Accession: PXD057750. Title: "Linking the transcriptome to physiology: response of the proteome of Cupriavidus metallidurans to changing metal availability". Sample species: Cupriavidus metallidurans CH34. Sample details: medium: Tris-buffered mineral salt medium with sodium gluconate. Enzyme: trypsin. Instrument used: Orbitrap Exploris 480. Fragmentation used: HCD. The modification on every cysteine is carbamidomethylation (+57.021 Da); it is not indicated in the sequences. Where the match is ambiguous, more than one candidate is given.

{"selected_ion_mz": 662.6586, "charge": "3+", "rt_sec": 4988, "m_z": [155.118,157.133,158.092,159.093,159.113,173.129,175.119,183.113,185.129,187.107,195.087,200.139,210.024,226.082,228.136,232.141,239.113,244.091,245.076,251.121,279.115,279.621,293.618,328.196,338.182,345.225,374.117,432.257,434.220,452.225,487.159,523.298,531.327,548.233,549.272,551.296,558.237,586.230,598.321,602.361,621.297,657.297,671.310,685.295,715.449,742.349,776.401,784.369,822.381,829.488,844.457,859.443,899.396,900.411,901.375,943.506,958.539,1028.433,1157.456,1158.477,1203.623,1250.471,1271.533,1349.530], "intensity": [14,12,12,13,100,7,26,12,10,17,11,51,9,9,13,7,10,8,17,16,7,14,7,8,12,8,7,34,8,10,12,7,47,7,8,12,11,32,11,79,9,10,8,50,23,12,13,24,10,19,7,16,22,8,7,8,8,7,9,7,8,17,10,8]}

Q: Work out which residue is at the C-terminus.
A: Arginine, i.e. R.

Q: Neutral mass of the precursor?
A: M = (m/z − 1.00728) × 3 = 1984.954 Da.

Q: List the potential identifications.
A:
#1 HSM[Oxidation]DVVVDEENLAVSIGR [firm]

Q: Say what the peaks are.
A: 159.11 = internal-VS-28, 602.36 = y(6), 200.14 = internal-NL-28, 685.30 = b(6), 531.33 = y(5), 432.26 = y(4), 586.23 = b(5), 175.12 = y(1), 784.37 = b(7), 715.45 = y(7), 899.40 = b(8), 829.49 = y(8), 245.08 = internal-DE, 187.11 = internal-VS, 228.14 = internal-NL, 487.16 = b(4), 157.13 = internal-LA-28, 158.09 = y(1)-17, 558.24 = a(5), 185.13 = internal-LA, 1271.53 = b(11), 226.08 = internal-EN-18, 621.30 = b(6)-64, 958.54 = y(9), 345.23 = y(3), 244.09 = internal-EN, 328.20 = y(3)-17, 1028.43 = b(9), 232.14 = y(2), 293.62 = b(5)^2+, 374.12 = internal-DEE

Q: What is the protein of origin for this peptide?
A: Transcription termination/antitermination protein NusA (nusA, Q1LLR5), residues 305 to 322.

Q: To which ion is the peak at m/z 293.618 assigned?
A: The ion b(5)^2+ gives the peak at m/z 293.618; it corresponds to the first 5 residues (HSMDV), charge 2+.

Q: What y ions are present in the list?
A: y1, y2, y3, y4, y5, y6, y7, y8 and y9.

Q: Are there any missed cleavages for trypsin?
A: No site was missed.